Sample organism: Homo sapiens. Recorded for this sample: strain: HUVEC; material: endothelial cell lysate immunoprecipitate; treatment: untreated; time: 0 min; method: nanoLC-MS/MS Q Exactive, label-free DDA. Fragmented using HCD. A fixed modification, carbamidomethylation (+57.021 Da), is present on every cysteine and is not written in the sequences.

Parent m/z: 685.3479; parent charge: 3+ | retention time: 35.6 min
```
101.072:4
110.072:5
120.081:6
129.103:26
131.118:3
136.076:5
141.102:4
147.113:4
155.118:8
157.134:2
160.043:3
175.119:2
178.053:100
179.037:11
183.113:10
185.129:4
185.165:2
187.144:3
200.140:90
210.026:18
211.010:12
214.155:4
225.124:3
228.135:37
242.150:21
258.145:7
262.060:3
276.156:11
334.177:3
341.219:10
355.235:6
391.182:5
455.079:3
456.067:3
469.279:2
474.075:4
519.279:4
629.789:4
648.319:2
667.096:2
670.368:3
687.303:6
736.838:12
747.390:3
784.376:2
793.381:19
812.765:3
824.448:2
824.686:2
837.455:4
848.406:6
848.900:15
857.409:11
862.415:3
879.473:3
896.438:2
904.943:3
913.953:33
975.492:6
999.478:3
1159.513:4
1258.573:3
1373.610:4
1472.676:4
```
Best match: NILQIVDVCHDVEKDEK - 99%
Modifications: only the fixed ones | Molecular formula: C87H144N24O31S | Matched intensity: 61% | Protein match: Probable ATP-dependent RNA helicase DDX5 (DDX5, P17844) | Location: 312-328 | Residues the ladder does not order: N1-I2
Fragment assignments: y1 147.113 | y2 276.156 | y3 391.182 | y4 519.279 | y5 648.319 | y6 747.390 | y7 862.415 | y8 999.478 | y9 1159.513 | y10 1258.573 | y10^2+ 629.789 | y11 1373.610 | y11^2+ 687.303 | y12 1472.676 | y12^2+ 736.838 | y13^2+ 793.381 | y14^2+ 857.409 | y15^2+ 913.953 | b2 228.135 | b3 341.219 | b4 469.279 | y1-H2O 129.103 | y2-H2O 258.145 | y13-H2O^2+ 784.376 | y14-H2O^2+ 848.406 | y14-NH3^2+ 848.900 | y15-H2O^2+ 904.943 | a2 200.140 | internal LQ-CO 214.155 | internal LQ 242.150 | internal ILQ 355.235 | Q immonium 101.072 | H immonium 110.072